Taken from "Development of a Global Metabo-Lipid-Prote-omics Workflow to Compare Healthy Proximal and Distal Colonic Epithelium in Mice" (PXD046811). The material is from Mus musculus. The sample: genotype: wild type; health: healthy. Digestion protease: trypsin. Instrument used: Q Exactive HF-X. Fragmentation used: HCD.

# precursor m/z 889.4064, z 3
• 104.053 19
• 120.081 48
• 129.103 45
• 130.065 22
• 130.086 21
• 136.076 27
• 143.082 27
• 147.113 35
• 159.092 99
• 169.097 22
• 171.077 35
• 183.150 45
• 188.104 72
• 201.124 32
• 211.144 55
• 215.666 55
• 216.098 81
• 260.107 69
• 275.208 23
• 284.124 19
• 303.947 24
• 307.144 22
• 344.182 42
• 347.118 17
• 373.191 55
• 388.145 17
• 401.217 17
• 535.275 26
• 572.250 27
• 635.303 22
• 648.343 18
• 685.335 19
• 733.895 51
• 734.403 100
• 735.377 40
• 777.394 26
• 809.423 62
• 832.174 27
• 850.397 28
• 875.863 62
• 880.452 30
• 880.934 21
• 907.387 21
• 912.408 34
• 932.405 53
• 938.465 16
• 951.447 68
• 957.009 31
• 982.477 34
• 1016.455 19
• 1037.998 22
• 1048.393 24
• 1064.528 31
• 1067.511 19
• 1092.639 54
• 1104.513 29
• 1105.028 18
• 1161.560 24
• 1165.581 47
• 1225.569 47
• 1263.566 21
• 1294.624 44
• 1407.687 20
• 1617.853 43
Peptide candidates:
1) NTGDADQWC[+57.0215]PLLETLTDAEMEKK isolated at M+1 | 0.45
2) NTGDADQ[+0.9840]WC[+57.0215]PLLETLTDAEMEKK | 0.40
Deamidation and a 13C precursor both add about 1 Da.
Source protein: SWI/SNF-related matrix-associated actin-dependent regulator of chromatin subfamily B member 1 (Smarcb1, Q9Z0H3) | Position in protein: 342-364 | Taxon: Mus musculus | Measured neutral mass: 2665.197 Da (M+1 peak)
Peak identities for the leading candidate: 159.092 Imm-W, 216.098 b2, 188.104 a2, 951.447 y8, 809.423 y14^2+, 1165.581 y10, 1225.569 y21^2+, 129.103 y1-H2O, 1294.624 y11, 1617.853 y14, 344.182 internal-LET, 735.377 y6, 147.113 y1, 982.477 y16^2+, 1064.528 y9, 850.397 y7, 1048.393 b9, 275.208 y2, 1037.998 y17-NH3^2+, 880.934 y15-NH3^2+, 130.086 y1-NH3, 1407.687 y12, 104.053 Imm-M, 388.145 b4